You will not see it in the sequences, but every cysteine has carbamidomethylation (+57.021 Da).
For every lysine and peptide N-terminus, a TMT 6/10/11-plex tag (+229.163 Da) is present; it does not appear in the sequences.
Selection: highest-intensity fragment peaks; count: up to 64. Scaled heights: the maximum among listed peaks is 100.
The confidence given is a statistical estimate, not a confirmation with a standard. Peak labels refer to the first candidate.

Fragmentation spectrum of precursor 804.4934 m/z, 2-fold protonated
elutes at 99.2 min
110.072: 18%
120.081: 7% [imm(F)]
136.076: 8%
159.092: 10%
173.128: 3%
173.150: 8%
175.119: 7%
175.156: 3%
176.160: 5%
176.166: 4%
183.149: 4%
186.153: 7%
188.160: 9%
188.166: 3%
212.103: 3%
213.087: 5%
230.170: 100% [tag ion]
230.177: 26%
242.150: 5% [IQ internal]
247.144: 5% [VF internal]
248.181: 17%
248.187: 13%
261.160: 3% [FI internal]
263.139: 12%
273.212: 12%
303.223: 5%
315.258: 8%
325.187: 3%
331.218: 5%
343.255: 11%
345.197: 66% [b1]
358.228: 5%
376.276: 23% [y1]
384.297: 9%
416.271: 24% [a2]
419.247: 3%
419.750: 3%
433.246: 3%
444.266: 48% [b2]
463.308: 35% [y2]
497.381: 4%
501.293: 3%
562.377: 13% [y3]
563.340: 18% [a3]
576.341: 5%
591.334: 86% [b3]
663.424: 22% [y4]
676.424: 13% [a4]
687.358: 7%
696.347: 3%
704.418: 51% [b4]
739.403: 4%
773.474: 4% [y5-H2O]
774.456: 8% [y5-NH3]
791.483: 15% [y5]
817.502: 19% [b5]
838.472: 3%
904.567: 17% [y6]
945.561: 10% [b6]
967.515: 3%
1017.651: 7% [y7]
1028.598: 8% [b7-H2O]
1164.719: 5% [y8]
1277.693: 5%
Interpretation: DVFIIQTVSK (99%)
Intensity explained: 69%; Cleavages seen: 9 of 9; Organism: Homo sapiens; Observed mass: 1606.972 Da; Residues whose order the peaks leave open: none

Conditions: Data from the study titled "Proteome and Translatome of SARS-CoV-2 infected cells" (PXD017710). The sample was sourced from Homo sapiens. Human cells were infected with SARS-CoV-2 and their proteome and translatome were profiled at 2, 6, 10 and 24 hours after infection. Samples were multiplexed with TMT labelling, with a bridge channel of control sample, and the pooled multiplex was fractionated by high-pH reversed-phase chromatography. Recorded for this sample: run type: fraction series; material: cells; fraction: 6. Protein cleavage by trypsin. Note that the data were acquired on Q Exactive HF with HCD fragmentation.